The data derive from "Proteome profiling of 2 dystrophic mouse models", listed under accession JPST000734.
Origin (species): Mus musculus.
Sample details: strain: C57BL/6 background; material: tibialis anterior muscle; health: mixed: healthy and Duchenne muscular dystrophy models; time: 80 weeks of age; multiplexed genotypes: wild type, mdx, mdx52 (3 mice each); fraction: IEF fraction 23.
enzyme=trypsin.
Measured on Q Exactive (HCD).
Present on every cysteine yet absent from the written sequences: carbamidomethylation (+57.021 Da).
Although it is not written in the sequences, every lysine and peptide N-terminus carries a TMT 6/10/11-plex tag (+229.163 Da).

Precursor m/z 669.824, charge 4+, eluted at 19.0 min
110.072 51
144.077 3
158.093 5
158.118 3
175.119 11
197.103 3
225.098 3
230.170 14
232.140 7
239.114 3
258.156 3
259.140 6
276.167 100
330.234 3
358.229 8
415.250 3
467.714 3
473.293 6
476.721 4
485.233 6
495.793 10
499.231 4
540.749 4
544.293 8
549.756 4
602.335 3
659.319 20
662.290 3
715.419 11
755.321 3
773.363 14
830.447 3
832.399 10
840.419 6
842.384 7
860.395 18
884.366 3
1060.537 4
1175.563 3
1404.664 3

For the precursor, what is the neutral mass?
2675.267 Da, which is the difference m/z − 1.00728 multiplied by 4.

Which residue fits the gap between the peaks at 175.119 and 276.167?
The two peaks differ by 101.048; this matches threonine (T), residue mass 101.048.

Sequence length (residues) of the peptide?
19 amino acid residues.

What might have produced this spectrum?
QGEDNSHTQDTEDLEKDTR
Confidence: 99%
Also possible: n/a

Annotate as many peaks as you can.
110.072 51 imm(H)
144.077 3 unassigned
158.093 5 y1-NH3
158.118 3 unassigned
175.119 11 y1
197.103 3 internal SH-CO
225.098 3 internal SH
230.170 14 tag ion
232.140 7 unassigned
239.114 3 internal HT
258.156 3 y2-H2O
259.140 6 y2-NH3
276.167 100 y2
330.234 3 a1
358.229 8 b1
415.250 3 b2
467.714 3 unassigned
473.293 6 internal KD
476.721 4 unassigned
485.233 6 unassigned
495.793 10 y6++
499.231 4 b7++
540.749 4 b8-H2O++
544.293 8 b3
549.756 4 b8++
602.335 3 internal EKD
659.319 20 b4
662.290 3 b10-H2O++
715.419 11 internal DLEK
755.321 3 unassigned
773.363 14 b5
830.447 3 unassigned
832.399 10 a6
840.419 6 y12++
842.384 7 b6-H2O
860.395 18 b6
884.366 3 unassigned
1060.537 4 unassigned
1175.563 3 unassigned
1404.664 3 unassigned